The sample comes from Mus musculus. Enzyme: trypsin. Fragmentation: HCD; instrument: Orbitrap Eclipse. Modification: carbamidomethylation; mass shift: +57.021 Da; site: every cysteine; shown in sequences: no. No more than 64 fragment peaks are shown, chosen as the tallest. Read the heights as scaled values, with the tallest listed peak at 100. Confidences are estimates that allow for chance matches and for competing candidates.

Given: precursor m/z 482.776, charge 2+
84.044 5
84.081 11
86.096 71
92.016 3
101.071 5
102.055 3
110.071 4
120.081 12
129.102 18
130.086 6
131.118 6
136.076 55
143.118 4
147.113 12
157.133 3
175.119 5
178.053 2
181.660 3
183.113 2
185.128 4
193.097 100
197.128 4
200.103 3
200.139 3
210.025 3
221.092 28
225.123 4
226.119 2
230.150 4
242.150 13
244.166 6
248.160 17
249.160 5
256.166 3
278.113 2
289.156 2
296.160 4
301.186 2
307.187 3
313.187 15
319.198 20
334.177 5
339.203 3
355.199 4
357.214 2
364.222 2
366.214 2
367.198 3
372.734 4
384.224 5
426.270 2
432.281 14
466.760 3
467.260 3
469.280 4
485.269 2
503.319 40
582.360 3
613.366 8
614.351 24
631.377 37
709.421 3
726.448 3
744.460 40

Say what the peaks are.
Imm-Q-NH3 84.044 | Imm-K-NH3 84.081 | Imm-L/I 86.096 | Imm-Q 101.071 | y1-H2O 129.102 | y1-NH3 130.086 | Imm-Y 136.076 | y1 147.113 | internal AL-CO 157.133 | internal AL 185.128 | a2 193.097 | internal QA 200.103 | b2 221.092 | y2-H2O 230.150 | internal LQ 242.150 | y2 248.160 | internal ALA 256.166 | y3-H2O 301.186 | y6-H2O++ 307.187 | internal LQA 313.187 | y3 319.198 | b3 334.177 | internal ALAT 357.214 | y7-NH3++ 364.222 | y7++ 372.734 | internal QALA 384.224 | internal LQAL 426.270 | y4 432.281 | y5 503.319 | y6-H2O 613.366 | y6-NH3 614.351 | y6 631.377 | y7-H2O 726.448 | y7 744.460

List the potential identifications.
GYLQALATK
Probability: 0.99
Also possible: none found

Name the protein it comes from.
Serine/threonine-protein kinase MRCK gamma (Cdc42bpg, Q80UW5), residues 695 to 703.